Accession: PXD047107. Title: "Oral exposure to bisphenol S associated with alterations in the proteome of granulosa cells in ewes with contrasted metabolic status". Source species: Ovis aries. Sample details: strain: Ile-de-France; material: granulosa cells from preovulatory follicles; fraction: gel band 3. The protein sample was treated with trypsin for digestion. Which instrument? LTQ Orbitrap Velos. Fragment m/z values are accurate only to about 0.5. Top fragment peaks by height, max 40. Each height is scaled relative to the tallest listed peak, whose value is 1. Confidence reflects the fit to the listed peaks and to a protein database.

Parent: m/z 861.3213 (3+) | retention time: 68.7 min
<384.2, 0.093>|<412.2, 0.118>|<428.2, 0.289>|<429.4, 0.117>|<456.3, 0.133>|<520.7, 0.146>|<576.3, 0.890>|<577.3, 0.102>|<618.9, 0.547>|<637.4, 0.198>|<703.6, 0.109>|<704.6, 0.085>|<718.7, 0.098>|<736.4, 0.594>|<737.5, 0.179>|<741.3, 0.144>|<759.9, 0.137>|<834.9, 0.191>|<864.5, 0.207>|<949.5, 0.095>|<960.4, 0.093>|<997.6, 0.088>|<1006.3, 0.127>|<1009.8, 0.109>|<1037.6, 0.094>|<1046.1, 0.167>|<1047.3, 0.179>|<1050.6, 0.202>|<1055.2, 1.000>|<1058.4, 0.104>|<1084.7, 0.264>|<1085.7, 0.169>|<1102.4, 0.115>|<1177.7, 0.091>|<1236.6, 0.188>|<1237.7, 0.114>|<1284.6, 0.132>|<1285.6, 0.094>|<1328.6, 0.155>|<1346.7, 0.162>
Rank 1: ETGWPFC[+57.0215]ADEDWGEKC[+57.0215]PSGC[+57.0215]R + a calcium ion in place of two protons (+37.947 Da) (site open)
P(correct): 0.90
Other candidates: nothing close
Measured neutral mass: 2580.942 Da
Peaks accounted for:
y5	576.3
y6	736.4
y7	864.5
y9	1050.6
y10	1236.6
y10++	618.9
y17++	1055.2
b8	949.5
b9	1102.4
y16-H2O++	997.6
y17-H2O++	1046.1
b4-H2O	456.3
y5 iso1	577.3
y6 iso1	737.5
y10 iso1	1237.7